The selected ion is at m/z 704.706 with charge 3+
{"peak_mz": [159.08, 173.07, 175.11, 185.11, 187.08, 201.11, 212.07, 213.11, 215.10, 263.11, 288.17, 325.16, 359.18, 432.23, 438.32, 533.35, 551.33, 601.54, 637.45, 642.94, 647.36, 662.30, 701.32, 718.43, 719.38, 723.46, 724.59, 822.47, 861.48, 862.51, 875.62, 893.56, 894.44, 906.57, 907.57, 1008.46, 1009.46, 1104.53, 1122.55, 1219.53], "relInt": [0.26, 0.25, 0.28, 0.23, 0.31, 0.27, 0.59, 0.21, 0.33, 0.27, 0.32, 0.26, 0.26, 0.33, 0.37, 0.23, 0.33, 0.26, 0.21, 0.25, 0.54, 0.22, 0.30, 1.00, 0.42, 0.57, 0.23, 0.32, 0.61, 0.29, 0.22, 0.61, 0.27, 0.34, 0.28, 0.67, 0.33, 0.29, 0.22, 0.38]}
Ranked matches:
- PGGLLLGDVAPNFE[Methyl]ANTTVGR, probable, 90%
Molecular formula: C93H150N26O30
Explained intensity: 70%
Bond coverage: 14 of 20
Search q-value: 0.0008
Protein's organism: Homo sapiens
Stretches of unproven order: P1-G3, G7-D8, T18-G20
Explained peaks: 175.11 -> y1; 432.23 -> y4; 533.35 -> y5; 647.36 -> y6; 718.43 -> y7; 861.48 -> y8; 1008.46 -> y9; 1122.55 -> y10; 1219.53 -> y11; 212.07 -> b3; 325.16 -> b4; 551.33 -> b6; 723.46 -> b8; 822.47 -> b9; 893.56 -> b10; 215.10 -> y2-NH3; 701.32 -> y7-NH3; 601.54 -> y11-H2O++; 438.32 -> b5 or b10-H2O++; 1104.53 -> b12 or y10-H2O; 719.38 -> y7 isotope; 724.59 -> b8 isotope; 862.51 -> y8 isotope; 1009.46 -> y9 isotope

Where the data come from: Source species: Homo sapiens. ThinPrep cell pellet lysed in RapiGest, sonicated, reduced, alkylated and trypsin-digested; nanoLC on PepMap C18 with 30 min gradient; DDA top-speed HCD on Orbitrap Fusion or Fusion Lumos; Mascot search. Experimental condition: material: cervical cytology cells (ThinPrep liquid-based sample); method: Orbitrap Fusion, DDA. Proteins were proteolysed with trypsin. Fragment tolerance: 0.5 m/z.